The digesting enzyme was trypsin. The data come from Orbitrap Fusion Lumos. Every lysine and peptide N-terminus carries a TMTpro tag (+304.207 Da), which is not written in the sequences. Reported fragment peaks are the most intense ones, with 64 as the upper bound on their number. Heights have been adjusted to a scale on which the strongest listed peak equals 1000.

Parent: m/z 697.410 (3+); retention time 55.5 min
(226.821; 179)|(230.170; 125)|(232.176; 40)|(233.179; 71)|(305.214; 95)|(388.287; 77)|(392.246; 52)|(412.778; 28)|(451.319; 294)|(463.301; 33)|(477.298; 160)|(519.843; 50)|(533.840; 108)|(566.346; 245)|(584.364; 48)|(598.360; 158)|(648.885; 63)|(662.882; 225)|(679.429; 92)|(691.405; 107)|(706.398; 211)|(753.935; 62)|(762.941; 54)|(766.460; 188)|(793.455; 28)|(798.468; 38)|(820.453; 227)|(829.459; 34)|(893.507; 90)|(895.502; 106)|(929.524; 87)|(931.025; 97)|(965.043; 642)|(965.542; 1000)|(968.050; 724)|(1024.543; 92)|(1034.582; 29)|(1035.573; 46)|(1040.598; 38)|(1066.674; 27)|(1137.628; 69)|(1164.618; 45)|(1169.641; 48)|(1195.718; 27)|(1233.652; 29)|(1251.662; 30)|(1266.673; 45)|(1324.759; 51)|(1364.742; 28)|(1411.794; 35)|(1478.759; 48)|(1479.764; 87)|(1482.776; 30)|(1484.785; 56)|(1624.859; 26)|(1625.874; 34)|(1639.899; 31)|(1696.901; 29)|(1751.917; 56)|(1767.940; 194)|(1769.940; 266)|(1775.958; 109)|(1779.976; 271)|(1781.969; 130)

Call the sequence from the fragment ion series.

With m/z 697.410 and charge 3+, the precursor has a neutral mass of 2089.208 Da.

The y series goes from the C-terminus, and its starting value is water plus a proton (19.018):
y1 451.319: +432.301 = K(+304.21)
y2 566.346: +115.027 = D
y3 679.429: +113.083 = L/I
y4 766.460: +87.031 = S
y5 895.502: +129.042 = E
y6 1024.543: +129.041 = E
y7 1137.628: +113.085 = L/I
y8 1266.673: +129.045 = E
From the final y ion to the whole peptide (MH+): 823.54 = possibly K(+304.21) + S, after taking off the terminal +304.21 (order not shown)

b ions, from the N-terminus, starting at a proton (1.007):
b1 392.246: +391.239 = S with the terminal +304.21
b 1066.674: +674.428 = residues left unassigned
b 1195.718: +129.044 = E
b 1324.759: +129.041 = E
b 1411.794: +87.035 = S
b 1639.899: +228.105 = possibly D + L/I, or E + V, or M + P, or N + N (order not shown)
Mass difference, last b ion to MH+ minus H2O: 432.31 = K(+304.21)

Between the cleavages of b 392.246 and y 1266.673, by the precursor mass: 432.30 = K(+304.21)

matched_peptide = SKELEESIDK; calculated_mass = 2089.209 Da. Telling L from I takes more than these masses.

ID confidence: 99%
What each peak is:
451.319: y1
566.346: y2
679.429: y3
766.460: y4
895.502: y5
1024.543: y6
1137.628: y7
1266.673: y8
392.246: b1
412.778: b2(2+)
477.298: b3(2+)
1066.674: b4
533.840: b4(2+)
1195.718: b5
598.360: b5(2+)
1324.759: b6
662.882: b6(2+)
1411.794: b7
706.398: b7(2+)
762.941: b8(2+)
1639.899: b9
820.453: b9(2+)
753.935: b8-18(2+)
691.405: p-18(3+)
305.214: intact tag